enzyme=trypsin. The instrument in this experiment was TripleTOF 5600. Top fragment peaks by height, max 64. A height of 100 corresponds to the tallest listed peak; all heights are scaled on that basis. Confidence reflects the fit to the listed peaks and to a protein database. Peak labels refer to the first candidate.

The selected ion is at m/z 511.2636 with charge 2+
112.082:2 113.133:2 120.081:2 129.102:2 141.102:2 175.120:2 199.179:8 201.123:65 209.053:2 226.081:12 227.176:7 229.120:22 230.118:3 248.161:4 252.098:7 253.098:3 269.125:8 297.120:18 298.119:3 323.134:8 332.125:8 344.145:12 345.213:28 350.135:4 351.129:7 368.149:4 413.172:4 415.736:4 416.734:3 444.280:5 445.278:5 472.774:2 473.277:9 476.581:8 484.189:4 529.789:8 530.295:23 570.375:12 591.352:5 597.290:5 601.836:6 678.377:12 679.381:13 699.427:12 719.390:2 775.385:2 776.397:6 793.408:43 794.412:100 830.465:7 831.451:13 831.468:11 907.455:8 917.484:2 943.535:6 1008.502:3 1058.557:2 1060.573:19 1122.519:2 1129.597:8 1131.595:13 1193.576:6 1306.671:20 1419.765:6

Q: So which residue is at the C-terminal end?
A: K (lysine).

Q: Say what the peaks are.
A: 248.16: y2 | 345.21: y3 | 444.28: y4 | 591.35: y5 | 678.38: y6 | 793.41: y7 | 229.12: b2 | 344.15: b3 | 129.10: y1-H2O | 413.17: b4-H2O | 201.12: a2 | 332.13: int DSF-H2O | 350.14: int DSF | 120.08: F immonium

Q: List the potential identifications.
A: DIDSFVPTK
Reliability: 99%
Other possibilities: none found

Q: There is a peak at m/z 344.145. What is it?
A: Peak at m/z 344.145, assigned b3: the first 3 residues (DID), charge 1+.

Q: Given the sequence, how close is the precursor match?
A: With a calculated m/z of 511.2637, the error comes to -0.1 ppm.